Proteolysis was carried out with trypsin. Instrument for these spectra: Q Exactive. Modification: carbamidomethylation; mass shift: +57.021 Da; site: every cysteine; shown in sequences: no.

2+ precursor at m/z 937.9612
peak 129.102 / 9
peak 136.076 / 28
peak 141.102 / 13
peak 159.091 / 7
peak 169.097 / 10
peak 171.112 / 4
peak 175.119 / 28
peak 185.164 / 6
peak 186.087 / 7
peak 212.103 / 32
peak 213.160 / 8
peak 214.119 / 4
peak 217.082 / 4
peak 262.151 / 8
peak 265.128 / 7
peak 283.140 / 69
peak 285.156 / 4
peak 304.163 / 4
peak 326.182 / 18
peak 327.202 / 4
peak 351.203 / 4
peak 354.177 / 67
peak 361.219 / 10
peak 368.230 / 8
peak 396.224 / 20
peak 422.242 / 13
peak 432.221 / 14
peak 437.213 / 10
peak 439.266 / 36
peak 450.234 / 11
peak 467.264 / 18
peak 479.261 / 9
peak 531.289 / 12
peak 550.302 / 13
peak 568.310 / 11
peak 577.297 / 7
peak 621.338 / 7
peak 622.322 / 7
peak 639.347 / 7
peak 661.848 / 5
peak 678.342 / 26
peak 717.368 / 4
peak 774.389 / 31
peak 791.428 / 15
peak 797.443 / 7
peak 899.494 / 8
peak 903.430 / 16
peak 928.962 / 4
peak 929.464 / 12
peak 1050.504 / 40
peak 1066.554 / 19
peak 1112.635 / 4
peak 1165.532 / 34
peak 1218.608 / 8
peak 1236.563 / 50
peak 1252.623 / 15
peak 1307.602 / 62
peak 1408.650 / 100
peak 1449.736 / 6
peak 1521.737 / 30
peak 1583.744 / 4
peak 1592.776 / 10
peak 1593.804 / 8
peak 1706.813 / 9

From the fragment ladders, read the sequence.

The precursor ion (m/z 937.9612, charge 2+) has a neutral mass of 1873.908 Da.

Series: y; read from: C-terminus; start: water plus a proton (19.018):
y1 175.119: +156.101 = R
y2 304.163: +129.044 = E
y3 432.221: +128.058 = Q
y4 531.289: +99.068 = V
y5 717.368: +186.079 = W
y6 774.389: +57.021 = G
y7 903.430: +129.041 = E
y8 1050.504: +147.074 = F
y9 1165.532: +115.028 = D
y10 1236.563: +71.031 = A
y11 1307.602: +71.039 = A
y12 1408.650: +101.048 = T
y13 1521.737: +113.087 = L/I
y14 1592.776: +71.039 = A
y15 1706.813: +114.037 = N
Going from the last y ion to the whole peptide (MH+): 168.10 = maybe A + P; order not shown

b series, read from the N-terminus, beginning at a proton (1.007):
b2 169.097: +168.090 = maybe A + P; order not shown
b3 283.140: +114.043 = N
b4 354.177: +71.037 = A
b5 467.264: +113.087 = L/I
b6 568.310: +101.046 = T
b7 639.347: +71.037 = A

Together the steps give {168.090}NALTAADFEGWVQER, with each open stretch written as its mass. L stands for leucine or isoleucine, which have the same mass.

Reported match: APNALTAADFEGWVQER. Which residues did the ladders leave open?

The gap of 168.090 is AP, calculated 168.090.
Total: 1873.896 Da calculated, 1873.908 Da from the precursor.

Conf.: strong
Ion assignments:
a2: 141.102
immonium W: 159.091
b2: 169.097
y1: 175.119
int. NA: 186.087
int. PN: 212.103
b3-H2O: 265.128
b3: 283.140
y2: 304.163
a4: 326.182
b4: 354.177
int. PNAL: 396.224
y3: 432.221
a5: 439.266
b5-NH3: 450.234
b5: 467.264
y4: 531.289
b6-H2O: 550.302
b6: 568.310
b7-H2O: 621.338
b7-NH3: 622.322
b7: 639.347
y5: 717.368
y6: 774.389
y7: 903.430
y8: 1050.504
y9: 1165.532
y10: 1236.563
y11: 1307.602
y12: 1408.650
y13: 1521.737
y14: 1592.776
y15: 1706.813
Likely also present: GAYDDTWQFITTDVSR (2+, m/z 937.93): y2 262.151, y3 361.219, y5 577.297, y6 678.342, y7 791.428, y9 1066.554, y13 1583.744